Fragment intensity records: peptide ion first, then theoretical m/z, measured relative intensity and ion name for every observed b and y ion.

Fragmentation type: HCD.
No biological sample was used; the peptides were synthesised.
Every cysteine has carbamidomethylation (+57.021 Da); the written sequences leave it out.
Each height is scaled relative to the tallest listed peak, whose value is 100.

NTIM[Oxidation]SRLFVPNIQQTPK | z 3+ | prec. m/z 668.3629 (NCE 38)
147.113,44 y1; 216.098,37 b2; 244.166,100 y2; 329.182,6 b3
345.213,27 y3; 360.179,9 b6²⁺; 416.721,5 b7²⁺; 463.259,31 y8²⁺
473.272,16 y4; 601.330,22 y5; 714.414,22 y6; 719.350,20 b6
828.457,30 y7; 832.435,21 b7; 894.495,4 y15²⁺; 925.510,63 y8
979.503,24 b8; 1078.571,15 b9

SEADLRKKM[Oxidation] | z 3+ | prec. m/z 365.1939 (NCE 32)
166.053,50 y1; 217.082,34 b2; 288.119,3 b3; 294.148,8 y2
346.218,100 y5²⁺; 403.731,18 y6²⁺; 422.243,7 y3; 439.250,51 y7²⁺
503.771,13 y8²⁺; 578.344,6 y4; 691.428,7 y5; 806.455,9 y6

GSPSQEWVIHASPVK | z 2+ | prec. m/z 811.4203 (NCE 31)
145.061,2 b2; 147.113,21 y1; 242.114,2 b3; 246.181,5 y2
329.146,4 b4; 343.234,38 y3; 430.266,17 y4; 457.204,4 b5
501.303,28 y5; 518.801,2 y9²⁺; 586.247,4 b6; 638.362,57 y6
647.351,10 y11²⁺; 690.867,16 y12²⁺; 739.394,100 y13²⁺; 751.446,44 y7
772.326,5 b7; 782.910,4 y14²⁺; 850.515,45 y8; 871.394,4 b8
1036.594,66 y9; 1121.537,4 b10; 1165.636,50 y10; 1192.575,5 b11
1279.607,8 b12; 1293.695,13 y11; 1380.727,22 y12; 1475.728,3 b14
1477.780,5 y13

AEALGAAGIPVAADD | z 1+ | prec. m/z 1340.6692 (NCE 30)
201.087,4 b2; 249.072,9 y2; 272.124,12 b3; 320.109,1 y3
385.208,3 b4; 391.146,11 y4; 442.230,11 b5; 490.214,2 y5
513.267,18 b6; 584.304,11 b7; 587.267,100 y6; 641.325,49 b8
700.351,4 y7; 754.409,13 b9; 757.373,1 y8; 828.410,2 y9
851.462,1 b10; 950.531,1 b11

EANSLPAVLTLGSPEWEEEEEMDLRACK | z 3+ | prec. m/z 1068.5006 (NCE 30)
147.113,17 y1; 201.087,22 b2; 307.143,34 y2; 315.130,28 b3
402.162,37 b4; 534.282,23 y4; 647.366,76 y5; 762.393,28 y6
893.433,30 y7; 927.388,22 y14²⁺; 975.914,54 y15²⁺; 1022.476,34 y8
1047.941,33 y17²⁺; 1104.483,22 y18²⁺; 1151.518,33 y9; 1155.007,38 y19²⁺
1211.549,45 y20²⁺; 1280.561,27 y10; 1296.601,19 y22²⁺; 1345.128,100 y23²⁺
1409.604,32 y11; 1538.646,39 y12; 1724.725,16 y13; 1950.821,56 y15

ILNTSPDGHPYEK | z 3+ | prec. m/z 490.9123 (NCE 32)
147.113,25 y1; 227.175,60 b2; 268.639,2 y4²⁺; 276.155,17 y2
337.169,1 y5²⁺; 341.218,6 b3; 365.680,8 y6²⁺; 423.193,5 y7²⁺
439.219,10 y3; 442.266,1 b4; 471.719,98 y8²⁺; 515.235,39 y9²⁺
536.271,100 y4; 565.759,7 y10²⁺; 622.781,9 y11²⁺; 673.330,4 y5
679.323,4 y12²⁺; 730.352,25 y6; 845.379,15 y7; 942.432,80 y8
1029.464,28 y9; 1130.511,7 y10; 1244.554,1 y11